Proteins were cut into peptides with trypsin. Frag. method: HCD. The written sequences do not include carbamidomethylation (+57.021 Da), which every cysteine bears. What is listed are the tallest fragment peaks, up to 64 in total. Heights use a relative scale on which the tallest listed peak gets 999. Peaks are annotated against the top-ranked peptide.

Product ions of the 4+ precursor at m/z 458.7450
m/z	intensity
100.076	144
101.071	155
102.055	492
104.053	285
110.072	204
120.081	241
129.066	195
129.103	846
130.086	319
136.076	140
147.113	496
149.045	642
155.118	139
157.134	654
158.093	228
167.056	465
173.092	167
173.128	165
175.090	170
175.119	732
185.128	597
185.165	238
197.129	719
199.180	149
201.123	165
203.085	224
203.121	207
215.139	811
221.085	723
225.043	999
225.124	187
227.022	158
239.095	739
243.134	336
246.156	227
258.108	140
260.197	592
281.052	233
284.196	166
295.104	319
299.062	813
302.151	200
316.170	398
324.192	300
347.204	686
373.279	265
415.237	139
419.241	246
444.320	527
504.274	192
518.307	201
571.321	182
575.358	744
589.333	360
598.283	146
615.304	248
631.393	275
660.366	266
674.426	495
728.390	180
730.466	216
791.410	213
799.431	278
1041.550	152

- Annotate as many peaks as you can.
  y1+ +R 175.119; y2+ +A 246.156; y3+ +T 347.204; y5+ +EL 589.333; y6+ +A 660.366; y7+ +M 791.410; b5+ 615.304; b6+ +L 728.390; b7+ +A 799.431; b9+ +LE 1041.550; y1-NH3+ 158.093; y5-H2O+ 571.321; b5-NH3+ 598.283; immonium Q 101.071; immonium E 102.055; immonium M 104.053

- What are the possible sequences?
  1) KTQEQLALEMAELTAR, confident

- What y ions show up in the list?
  y1, y2, y3, y5, y6 and y7.